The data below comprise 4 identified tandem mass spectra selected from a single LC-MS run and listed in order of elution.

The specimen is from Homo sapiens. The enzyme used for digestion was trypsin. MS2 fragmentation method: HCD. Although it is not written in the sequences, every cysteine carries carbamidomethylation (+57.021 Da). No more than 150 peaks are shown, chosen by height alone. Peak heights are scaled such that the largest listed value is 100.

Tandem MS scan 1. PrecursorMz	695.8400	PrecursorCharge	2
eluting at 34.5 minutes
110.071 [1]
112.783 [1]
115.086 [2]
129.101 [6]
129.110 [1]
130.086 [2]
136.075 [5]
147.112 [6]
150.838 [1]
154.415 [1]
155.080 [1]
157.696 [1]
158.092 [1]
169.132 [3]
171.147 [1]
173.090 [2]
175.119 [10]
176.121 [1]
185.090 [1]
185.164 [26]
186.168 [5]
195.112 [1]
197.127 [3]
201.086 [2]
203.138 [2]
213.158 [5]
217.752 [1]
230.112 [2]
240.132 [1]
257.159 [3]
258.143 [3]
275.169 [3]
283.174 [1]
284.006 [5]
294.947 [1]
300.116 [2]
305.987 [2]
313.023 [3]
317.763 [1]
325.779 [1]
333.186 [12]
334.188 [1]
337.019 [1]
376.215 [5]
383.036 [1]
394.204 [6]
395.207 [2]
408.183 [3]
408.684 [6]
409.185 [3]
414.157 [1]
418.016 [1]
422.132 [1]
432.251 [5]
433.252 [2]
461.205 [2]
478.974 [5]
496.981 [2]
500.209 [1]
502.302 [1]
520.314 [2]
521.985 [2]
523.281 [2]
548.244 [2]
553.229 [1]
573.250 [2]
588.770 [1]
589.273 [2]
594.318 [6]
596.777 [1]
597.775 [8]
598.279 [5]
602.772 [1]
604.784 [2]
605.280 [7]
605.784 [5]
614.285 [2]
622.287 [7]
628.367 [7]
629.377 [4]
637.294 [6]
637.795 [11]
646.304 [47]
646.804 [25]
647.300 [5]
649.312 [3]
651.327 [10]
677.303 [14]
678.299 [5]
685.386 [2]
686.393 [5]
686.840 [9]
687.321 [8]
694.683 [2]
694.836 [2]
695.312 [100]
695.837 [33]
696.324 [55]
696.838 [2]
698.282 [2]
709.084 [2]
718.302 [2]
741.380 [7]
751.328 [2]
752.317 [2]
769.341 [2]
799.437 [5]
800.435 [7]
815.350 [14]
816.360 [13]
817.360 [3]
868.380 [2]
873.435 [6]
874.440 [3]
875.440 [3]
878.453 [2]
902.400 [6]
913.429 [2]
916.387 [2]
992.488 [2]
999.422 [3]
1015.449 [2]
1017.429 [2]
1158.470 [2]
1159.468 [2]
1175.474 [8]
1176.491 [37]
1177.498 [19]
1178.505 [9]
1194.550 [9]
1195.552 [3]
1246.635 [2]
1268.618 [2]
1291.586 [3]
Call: VPSDNHFAFTQK
ID confidence: very high, 99%
What each peak is: 147.112 is y1 +K, 275.169 is y2 +Q, 376.215 is y3 +T, 523.281 is y4 +F, 594.318 is y5 +A, 741.380 is y6 +F, 878.453 is y7 +H, 992.488 is y8 +N, 1194.550 is y10 +SD, 597.775 is y10(2+), 1291.586 is y11 +P, 646.304 is y11(2+), 197.127 is b2 +VP, 868.380 is b8, 1015.449 is b9 +F, 129.101 is y1-H2O, 130.086 is y1-NH3, 257.159 is y2-H2O, 258.143 is y2-NH3, 588.770 is y10-H2O(2+), 637.294 is y11-H2O(2+), 637.795 is y11-NH3(2+), 169.132 is a2, 686.840 is prec-H2O(2+), 687.321 is prec-NH3(2+), 695.837 is prec(2+), 300.116 is int. PSD, 414.157 is int. PSDN, 698.282 is int. PSDNHF, 110.071 is imm. H, 589.273 is y10-H2O(2+) iso1, 598.279 is y10(2+) iso1, 646.804 is y11(2+) iso1, 1195.552 is y10 iso1

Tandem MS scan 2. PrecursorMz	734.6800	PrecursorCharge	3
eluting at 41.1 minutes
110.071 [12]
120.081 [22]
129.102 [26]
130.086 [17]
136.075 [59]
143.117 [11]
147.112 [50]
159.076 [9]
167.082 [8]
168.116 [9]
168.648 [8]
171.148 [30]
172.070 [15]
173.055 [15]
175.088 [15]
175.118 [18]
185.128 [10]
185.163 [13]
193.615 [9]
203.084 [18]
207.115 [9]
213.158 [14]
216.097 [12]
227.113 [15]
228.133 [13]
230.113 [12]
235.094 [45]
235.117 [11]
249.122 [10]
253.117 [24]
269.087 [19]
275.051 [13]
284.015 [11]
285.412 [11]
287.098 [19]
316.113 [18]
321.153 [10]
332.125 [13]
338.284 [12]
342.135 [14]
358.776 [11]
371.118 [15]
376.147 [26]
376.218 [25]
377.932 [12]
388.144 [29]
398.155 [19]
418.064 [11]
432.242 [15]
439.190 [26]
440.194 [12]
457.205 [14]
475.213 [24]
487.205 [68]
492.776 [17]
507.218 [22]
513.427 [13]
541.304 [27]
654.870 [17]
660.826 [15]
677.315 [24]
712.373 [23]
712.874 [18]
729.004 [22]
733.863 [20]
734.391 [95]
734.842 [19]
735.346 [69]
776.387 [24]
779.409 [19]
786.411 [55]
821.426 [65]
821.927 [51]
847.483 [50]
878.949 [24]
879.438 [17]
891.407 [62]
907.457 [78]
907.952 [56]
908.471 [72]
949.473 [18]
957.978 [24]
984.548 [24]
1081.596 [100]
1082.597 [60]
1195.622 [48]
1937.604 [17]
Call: DGNTGDAFDINPHSGTIITQK as its M+1 isotope
ID confidence: high, 85%
Other candidates: DGN(+0.98)TGDAFDINPHSGTIITQK - very low, 5%
What each peak is for the leading candidate: 147.112 is y1 +K, 376.218 is y3 +TQ, 847.483 is y8, 984.548 is y9 +H, 492.776 is y9(2+), 1081.596 is y10 +P, 541.304 is y10(2+), 1195.622 is y11 +N, 654.870 is y12(2+) +I, 712.373 is y13(2+) +D, 821.426 is y15(2+) +AF, 878.949 is y16(2+) +D, 907.457 is y17(2+) +G, 957.978 is y18(2+) +T, 173.055 is b2 +DG, 287.098 is b3 +N, 388.144 is b4 +T, 129.102 is y1-H2O, 130.086 is y1-NH3, 949.473 is y18-NH3(2+), 269.087 is b3-H2O, 371.118 is b4-NH3, 159.076 is int. TG, 172.070 is int. GN, 216.097 is int. NT, 228.133 is int. IN, 230.113 is int. TQ, 235.117 is int. PH, 110.071 is imm. H, 120.081 is imm. F, 712.874 is y13(2+) iso1, 821.927 is y15(2+) iso1, 907.952 is y17(2+) iso1, 1082.597 is y10 iso1

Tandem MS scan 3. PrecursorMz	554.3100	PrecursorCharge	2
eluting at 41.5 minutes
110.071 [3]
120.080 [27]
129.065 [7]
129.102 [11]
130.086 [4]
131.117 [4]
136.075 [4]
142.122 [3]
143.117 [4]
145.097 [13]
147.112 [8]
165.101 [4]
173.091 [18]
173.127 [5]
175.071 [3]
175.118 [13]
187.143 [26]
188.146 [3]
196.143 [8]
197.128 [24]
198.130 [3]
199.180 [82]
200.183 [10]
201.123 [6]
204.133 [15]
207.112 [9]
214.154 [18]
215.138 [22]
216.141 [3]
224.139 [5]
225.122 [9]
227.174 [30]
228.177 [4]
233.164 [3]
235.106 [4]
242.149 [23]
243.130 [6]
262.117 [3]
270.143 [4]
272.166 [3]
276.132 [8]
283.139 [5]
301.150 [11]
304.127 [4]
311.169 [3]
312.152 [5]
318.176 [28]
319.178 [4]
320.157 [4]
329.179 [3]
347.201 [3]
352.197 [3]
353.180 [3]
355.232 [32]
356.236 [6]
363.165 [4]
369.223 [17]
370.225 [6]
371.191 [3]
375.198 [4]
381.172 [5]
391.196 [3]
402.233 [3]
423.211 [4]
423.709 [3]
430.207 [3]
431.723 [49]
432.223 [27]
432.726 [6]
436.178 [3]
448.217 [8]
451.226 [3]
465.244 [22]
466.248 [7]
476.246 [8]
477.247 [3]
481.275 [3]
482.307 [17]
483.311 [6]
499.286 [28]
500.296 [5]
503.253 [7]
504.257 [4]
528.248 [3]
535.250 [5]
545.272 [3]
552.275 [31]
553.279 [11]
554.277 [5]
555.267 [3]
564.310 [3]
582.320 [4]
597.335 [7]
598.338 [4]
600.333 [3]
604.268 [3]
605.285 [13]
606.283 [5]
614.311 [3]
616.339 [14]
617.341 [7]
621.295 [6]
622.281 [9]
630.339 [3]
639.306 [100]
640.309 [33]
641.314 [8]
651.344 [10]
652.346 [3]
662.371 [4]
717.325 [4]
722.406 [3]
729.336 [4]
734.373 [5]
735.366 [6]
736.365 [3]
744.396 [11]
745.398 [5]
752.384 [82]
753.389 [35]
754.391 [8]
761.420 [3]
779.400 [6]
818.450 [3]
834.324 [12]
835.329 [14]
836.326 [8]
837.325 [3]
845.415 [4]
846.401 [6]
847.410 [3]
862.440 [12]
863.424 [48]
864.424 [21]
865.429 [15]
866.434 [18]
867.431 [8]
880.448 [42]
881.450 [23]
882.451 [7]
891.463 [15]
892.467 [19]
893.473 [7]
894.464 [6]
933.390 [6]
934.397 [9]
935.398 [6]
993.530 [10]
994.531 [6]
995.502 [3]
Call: LLQISSFNGK as its M+1 isotope
ID confidence: high, 90%
What each peak is: 147.112 is y1 +K, 204.133 is y2 +G, 318.176 is y3 +N, 465.244 is y4 +F, 552.275 is y5 +S, 639.306 is y6 +S, 320.157 is y6(2+), 752.384 is y7 +I, 880.448 is y8 +Q, 993.530 is y9 +L, 227.174 is b2 +LL, 355.232 is b3 +Q, 129.102 is y1-H2O, 130.086 is y1-NH3, 301.150 is y3-NH3, 448.217 is y4-NH3, 535.250 is y5-NH3, 621.295 is y6-H2O, 622.281 is y6-NH3, 734.373 is y7-H2O, 735.366 is y7-NH3, 862.440 is y8-H2O, 863.424 is y8-NH3, 431.723 is y8-H2O(2+), 199.180 is a2, 173.127 is int. IS-CO, 175.071 is int. SS, 201.123 is int. IS, 207.112 is int. SF-CO, 214.154 is int. LQ-CO, 235.106 is int. SF, 242.149 is int. LQ, 262.117 is int. FN, 311.169 is int. QIS-H2O, 329.179 is int. QIS, 436.178 is int. SSFN, 120.080 is imm. F, 200.183 is a2 iso1, 228.177 is b2 iso1, 319.178 is y3 iso1, 356.236 is b3 iso1, 432.223 is y8-H2O(2+) iso1, 432.726 is y8-H2O(2+) iso2, 466.248 is y4 iso1, 553.279 is y5 iso1, 554.277 is y5 iso2, 640.309 is y6 iso1, 641.314 is y6 iso2, 736.365 is y7-NH3 iso1, 753.389 is y7 iso1, 754.391 is y7 iso2, 864.424 is y8-NH3 iso1, 865.429 is y8-NH3 iso2, 881.450 is y8 iso1, 882.451 is y8 iso2, 994.531 is y9 iso1

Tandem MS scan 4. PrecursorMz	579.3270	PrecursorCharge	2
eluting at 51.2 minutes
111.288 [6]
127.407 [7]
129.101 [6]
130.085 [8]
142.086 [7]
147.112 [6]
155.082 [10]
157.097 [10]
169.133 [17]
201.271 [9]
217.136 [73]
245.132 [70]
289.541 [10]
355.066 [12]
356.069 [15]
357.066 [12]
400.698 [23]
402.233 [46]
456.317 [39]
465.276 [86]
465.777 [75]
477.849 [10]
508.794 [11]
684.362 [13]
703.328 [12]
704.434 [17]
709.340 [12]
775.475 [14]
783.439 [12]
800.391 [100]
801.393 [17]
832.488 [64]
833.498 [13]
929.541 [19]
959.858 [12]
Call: (+42.01)-VSPGAFTPLVK
ID confidence: very high, 99%
What each peak is: 147.112 is y1 +K, 456.317 is y4 +PLV, 704.434 is y6 +FT, 775.475 is y7 +A, 832.488 is y8 +G, 929.541 is y9 +P, 465.276 is y9(2+), 508.794 is y10(2+) +S, 142.086 is b1 +(+42.01)-V, 129.101 is y1-H2O, 130.085 is y1-NH3, 465.777 is y9(2+) iso1, 833.498 is y8 iso1